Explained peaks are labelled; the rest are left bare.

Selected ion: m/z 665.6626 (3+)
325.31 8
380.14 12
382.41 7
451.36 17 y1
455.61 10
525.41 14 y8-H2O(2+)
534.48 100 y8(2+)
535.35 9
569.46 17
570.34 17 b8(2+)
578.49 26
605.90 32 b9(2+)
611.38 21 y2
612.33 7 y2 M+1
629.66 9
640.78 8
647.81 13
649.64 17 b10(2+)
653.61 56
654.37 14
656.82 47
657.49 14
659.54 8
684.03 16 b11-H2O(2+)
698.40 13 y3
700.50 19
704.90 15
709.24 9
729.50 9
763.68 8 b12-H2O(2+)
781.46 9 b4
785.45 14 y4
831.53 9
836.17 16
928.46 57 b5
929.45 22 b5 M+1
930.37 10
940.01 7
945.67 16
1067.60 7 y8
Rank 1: [TMTpro]-DC[Carbamidomethyl]NSFPGGASSC[Carbamidomethyl]K[TMTpro] 99%
Calculated monoisotopic mass: 1993.9483 Da; Precursor error: +8.9 ppm; Intensity explained: 50%; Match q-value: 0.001; Source protein: Ephrin type-A receptor 2 (EPHA2, P29317); Protein positions: 104-116; Precursor neutral mass: 1993.966 Da; Order not fixed by the main ion series: D1-S4, P6-G8

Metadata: Sampled organism(s): Homo sapiens. Conditions of this sample: strain: HEK293A; material: cells; extract: streptavidin pulldown of biotinylated proteins; multiplexed conditions: Galphaq(Q209L)-TurboID, Galphaq(wild type)-TurboID, TurboID-CaaX control. The proteins were cleaved with trypsin. Mass spectrometer: Orbitrap Fusion. Fragmentation method: CID. Fragments were measured at unit resolution, so match them within 0.5 m/z.